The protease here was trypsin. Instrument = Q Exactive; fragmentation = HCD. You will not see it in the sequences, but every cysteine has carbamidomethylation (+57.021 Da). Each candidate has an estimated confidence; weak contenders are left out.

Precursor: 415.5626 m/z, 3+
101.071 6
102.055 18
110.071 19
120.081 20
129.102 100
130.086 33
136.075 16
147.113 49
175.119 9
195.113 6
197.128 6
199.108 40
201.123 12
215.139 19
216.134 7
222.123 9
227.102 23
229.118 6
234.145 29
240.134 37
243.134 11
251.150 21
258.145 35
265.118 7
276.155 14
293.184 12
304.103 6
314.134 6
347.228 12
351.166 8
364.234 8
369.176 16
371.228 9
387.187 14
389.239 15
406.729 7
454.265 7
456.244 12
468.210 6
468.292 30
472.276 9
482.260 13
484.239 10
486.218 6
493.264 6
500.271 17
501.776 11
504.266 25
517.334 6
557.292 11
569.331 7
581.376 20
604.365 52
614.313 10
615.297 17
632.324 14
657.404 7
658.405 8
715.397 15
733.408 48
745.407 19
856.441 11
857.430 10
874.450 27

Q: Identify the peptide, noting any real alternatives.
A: LEKEIQDLEK
Match probability: 99%

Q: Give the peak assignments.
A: 101.07 is immonium Q, 102.06 is immonium E, 129.10 is y1-H2O, 130.09 is y1-NH3, 147.11 is y1, 215.14 is a2, 243.13 is b2, 258.15 is y2-H2O, 276.16 is y2, 369.18 is internal EKE-H2O, 371.23 is b3, 387.19 is internal EKE, 389.24 is y3, 472.28 is a4, 482.26 is b4-H2O, 486.22 is internal EIQD, 493.26 is y8-NH3 2+, 500.27 is b4, 501.78 is y8 2+, 504.27 is y4, 557.29 is y9-H2O 2+, 614.31 is y5-H2O, 615.30 is y5-NH3, 632.32 is y5, 745.41 is y6, 856.44 is b7, 857.43 is y7-NH3, 874.45 is y7

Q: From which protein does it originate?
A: Palmdelphin (PALMD, Q9NP74), residues 85 to 94.

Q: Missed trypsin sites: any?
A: Yes, 1: after K3.

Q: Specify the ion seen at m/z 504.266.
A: At m/z 504.266 the ion is y4, which denotes the last 4 residues (DLEK), charge 1+.